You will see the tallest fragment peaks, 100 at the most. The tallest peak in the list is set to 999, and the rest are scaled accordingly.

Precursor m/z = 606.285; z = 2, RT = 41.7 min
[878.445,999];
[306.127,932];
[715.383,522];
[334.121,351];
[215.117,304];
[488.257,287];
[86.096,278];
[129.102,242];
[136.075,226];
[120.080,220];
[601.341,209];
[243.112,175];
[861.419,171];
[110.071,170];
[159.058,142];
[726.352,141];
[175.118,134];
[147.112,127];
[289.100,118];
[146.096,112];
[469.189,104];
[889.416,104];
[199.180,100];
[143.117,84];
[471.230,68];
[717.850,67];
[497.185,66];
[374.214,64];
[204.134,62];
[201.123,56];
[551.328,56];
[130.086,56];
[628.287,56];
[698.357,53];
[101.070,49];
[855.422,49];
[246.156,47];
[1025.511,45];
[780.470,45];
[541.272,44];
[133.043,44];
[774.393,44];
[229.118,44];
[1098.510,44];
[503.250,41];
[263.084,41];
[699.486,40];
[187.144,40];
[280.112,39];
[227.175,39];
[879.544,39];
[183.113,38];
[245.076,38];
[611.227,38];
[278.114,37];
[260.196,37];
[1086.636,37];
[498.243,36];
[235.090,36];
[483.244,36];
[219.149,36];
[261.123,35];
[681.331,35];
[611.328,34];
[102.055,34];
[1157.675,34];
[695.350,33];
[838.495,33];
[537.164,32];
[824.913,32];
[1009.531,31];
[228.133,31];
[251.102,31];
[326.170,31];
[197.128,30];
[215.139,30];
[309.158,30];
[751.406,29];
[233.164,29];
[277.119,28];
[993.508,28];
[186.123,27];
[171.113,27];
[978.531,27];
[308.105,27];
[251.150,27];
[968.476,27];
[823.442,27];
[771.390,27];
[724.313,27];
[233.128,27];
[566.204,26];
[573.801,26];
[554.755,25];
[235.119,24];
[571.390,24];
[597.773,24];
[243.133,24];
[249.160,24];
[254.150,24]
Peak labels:
86.096 → L/I immonium
101.070 → Q immonium
120.080 → F immonium
133.043 → C(cam) immonium
136.075 → Y immonium
159.058 → a1
175.118 → y1
228.133 → NI internal
246.156 → y2
278.114 → YN internal
306.127 → a2
334.121 → b2
374.214 → y3
469.189 → a3
471.230 → y4-NH3
488.257 → y4
497.185 → b3
597.773 → parent-NH3(2+)
601.341 → y5
611.227 → b4
698.357 → y6-NH3
715.383 → y6
724.313 → b5
861.419 → y7-NH3
878.445 → y7
1025.511 → y8
Suggested sequence: (+26.02)-C(+57.02)FYNINQAR, 90%
Modifications: an acetaldehyde adduct on the N-terminus and carbamidomethylation on C1
Calculated mass: 1210.5553 Da
Intensity explained: 57%
Bond coverage: 8 of 8
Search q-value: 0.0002
Source protein: Multidrug transporter (CLI71_05355, A0A2A6EFR8)
Position in protein: 295-303
Species: Prevotella intermedia
Neutral mass: 1210.555 Da
Order not shown by the fragments: none

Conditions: Sample origin: Prevotella intermedia ATCC 25611 = DSM 20706. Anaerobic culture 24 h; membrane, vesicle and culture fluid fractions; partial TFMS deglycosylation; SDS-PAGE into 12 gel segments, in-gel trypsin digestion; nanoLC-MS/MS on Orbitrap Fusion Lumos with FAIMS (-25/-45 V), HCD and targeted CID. The sample: strain: ATCC 25611; medium: brain-heart infusion and tryptic soy broth with hemin, vitamin K and cysteine; time: 24 h growth. Protease used: trypsin. What were the spectra measured on? Orbitrap Fusion Lumos.